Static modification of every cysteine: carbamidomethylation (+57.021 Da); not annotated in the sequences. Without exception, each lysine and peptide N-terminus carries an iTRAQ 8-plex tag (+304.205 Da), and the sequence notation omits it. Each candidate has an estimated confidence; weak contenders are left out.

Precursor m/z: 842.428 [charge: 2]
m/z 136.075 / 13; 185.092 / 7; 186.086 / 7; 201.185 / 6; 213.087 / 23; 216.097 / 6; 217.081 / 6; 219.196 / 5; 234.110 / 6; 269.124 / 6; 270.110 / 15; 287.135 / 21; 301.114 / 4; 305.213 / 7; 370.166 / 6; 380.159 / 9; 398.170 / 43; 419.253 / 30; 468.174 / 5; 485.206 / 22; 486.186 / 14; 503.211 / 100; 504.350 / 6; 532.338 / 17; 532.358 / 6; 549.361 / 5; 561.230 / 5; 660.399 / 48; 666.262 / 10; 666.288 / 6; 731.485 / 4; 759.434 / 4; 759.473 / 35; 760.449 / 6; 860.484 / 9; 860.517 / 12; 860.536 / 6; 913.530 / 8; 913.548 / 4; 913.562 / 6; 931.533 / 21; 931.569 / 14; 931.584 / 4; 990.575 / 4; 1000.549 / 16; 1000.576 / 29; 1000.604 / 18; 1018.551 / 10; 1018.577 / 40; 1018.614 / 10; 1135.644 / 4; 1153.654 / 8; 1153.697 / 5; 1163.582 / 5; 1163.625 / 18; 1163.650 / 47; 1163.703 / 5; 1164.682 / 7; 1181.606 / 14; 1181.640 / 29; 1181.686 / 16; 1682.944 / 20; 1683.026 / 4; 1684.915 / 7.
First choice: NLQVTASYPDGQS
Certainty: 0.99
Mods: only the fixed ones | Molecular formula: C65[13C]7H114N19[15N]O26 | Theoretical neutral mass: 1682.8418 Da | Bond coverage: 9 of 12 | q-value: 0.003 | Termini: one end was not made by the enzyme | Residues whose order the peaks leave open: P9-G11, Q12-S13
Explained peaks: 234.110 -> y2+; 503.211 -> y5+; 666.262 -> y6+; 419.253 -> b1+; 532.338 -> b2+; 660.399 -> b3+; 759.473 -> b4+; 860.517 -> b5+; 931.569 -> b6+; 1018.577 -> b7+; 1181.640 -> b8+; 216.097 -> y2-H2O+; 217.081 -> y2-NH3+; 485.206 -> y5-H2O+; 486.186 -> y5-NH3+; 913.548 -> b6-H2O+; 1000.576 -> b7-H2O+; 1163.625 -> b8-H2O+; 504.350 -> a2+; 1153.654 -> a8+; 185.092 -> int(PD-CO); 186.086 -> int(GQ); 213.087 -> int(PD); 270.110 -> int(PDG); 301.114 -> int(DGQ); 398.170 -> int(PDGQ); 136.075 -> immonium Y; 305.213 -> tag ion

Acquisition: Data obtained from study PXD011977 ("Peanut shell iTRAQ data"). The sample was prepared from Arachis hypogaea. Sample conditions: run type: fraction series; material: shell; extract: high-pH reversed-phase peptide fraction; itraq channels: mixed treatment conditions. Proteins were subjected to digestion with trypsin. Instrument used: TripleTOF 5600.